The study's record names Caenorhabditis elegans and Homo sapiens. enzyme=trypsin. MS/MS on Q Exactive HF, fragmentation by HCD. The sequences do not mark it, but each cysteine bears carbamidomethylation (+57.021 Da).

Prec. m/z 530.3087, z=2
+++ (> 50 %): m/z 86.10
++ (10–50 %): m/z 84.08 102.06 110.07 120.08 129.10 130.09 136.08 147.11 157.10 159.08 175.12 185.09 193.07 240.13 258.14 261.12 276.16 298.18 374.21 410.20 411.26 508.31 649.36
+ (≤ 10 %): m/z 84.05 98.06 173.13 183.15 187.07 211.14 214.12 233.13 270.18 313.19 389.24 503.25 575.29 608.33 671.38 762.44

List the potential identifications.
1) TVLPPYLEK	95%

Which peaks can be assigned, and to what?
- y1, 147.11
- y2, 276.16
- y3, 389.24
- y5, 649.36
- b4, 411.26
- b5, 508.31
- b6, 671.38
- y1-H2O, 129.10
- y1-NH3, 130.09
- y2-H2O, 258.14
- a2, 173.13
- int LP-CO, 183.15
- int LP, 211.14
- int PY-CO, 233.13
- int PY, 261.12
- int PYL, 374.21
- int PYLE, 503.25
- E-H2O immonium, 84.05
- K-NH3 immonium, 84.08
- L/I immonium, 86.10
- E immonium, 102.06
- Y immonium, 136.08

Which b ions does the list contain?
b4, b5 and b6.

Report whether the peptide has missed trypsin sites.
Missed cleavages: none.

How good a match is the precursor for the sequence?
Expected m/z 530.3079; deviation +1.6 ppm.